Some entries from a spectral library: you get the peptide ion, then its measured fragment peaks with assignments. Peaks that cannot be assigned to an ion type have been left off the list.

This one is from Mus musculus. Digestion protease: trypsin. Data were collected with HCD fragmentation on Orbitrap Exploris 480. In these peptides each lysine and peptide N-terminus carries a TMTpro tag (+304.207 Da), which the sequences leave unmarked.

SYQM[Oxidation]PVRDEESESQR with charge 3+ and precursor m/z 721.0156
158.093 5 "y1-NH3",
175.120 23 "y1",
286.152 4 "y2-NH3",
390.212 19 "y3",
392.248 4 "b1",
527.318 7 "a2",
555.312 9 "b2",
606.287 13 "y5",
655.378 8 "a3",
657.802 4 "y11-NH3^2+",
683.373 10 "b3",
699.681 100 "p-CH4SO^3+",
715.010 4 "p-H2O^3+",
735.331 7 "y6",
766.412 6 "b4-CH4SO",
830.409 5 "b4",
864.374 12 "y7",
979.401 8 "y8",
1118.475 4 "y9-NH3",
1119.480 4 "y9-NH3 isotope",
1314.601 10 "y11-NH3"
Confidence: secure, 99%

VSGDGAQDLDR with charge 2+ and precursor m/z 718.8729
158.093 7 "y1-NH3",
175.120 100 "y1",
244.094 8 "internal DGA",
273.122 9 "y2-NH3",
290.147 5 "y2",
305.216 12 "whole tag",
372.152 5 "internal DGAQ",
376.290 17 "a1",
386.206 5 "y3-NH3",
403.233 58 "y3",
404.285 27 "b1",
518.260 8 "y4",
548.339 4 "b3",
646.320 7 "y5",
663.366 21 "b4",
774.379 74 "y7",
791.429 6 "b6",
1033.462 9 "y10",
1034.514 6 "b8"
Confidence: secure, 99%

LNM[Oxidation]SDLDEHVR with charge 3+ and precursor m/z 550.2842
175.120 40 "y1",
206.128 11 "y3^2+",
261.645 8 "y4-H2O^2+",
267.111 11 "internal EH",
274.189 14 "y2",
305.216 15 "whole tag",
382.138 9 "internal DEH",
390.306 21 "a1",
411.249 28 "y3",
418.301 65 "b1",
522.281 13 "y4-H2O",
532.345 100 "b2",
540.292 45 "y4",
655.318 52 "y5",
750.394 11 "y6-H2O",
751.375 9 "y6-NH3",
768.403 26 "y6",
817.441 9 "b5-CH4SO",
881.439 9 "b5",
883.431 27 "y7",
970.465 9 "y8"
Confidence: secure, 99%

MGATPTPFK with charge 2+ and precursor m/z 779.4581
120.081 8 "immonium F",
305.216 75 "whole tag",
408.263 10 "a1",
436.257 27 "b1",
451.322 80 "y1",
493.281 11 "b2",
564.317 37 "b3",
637.371 10 "a4",
665.366 41 "b4",
695.446 100 "y3",
863.466 31 "b6",
893.548 38 "y5",
994.596 11 "y6"
Confidence: secure, 99%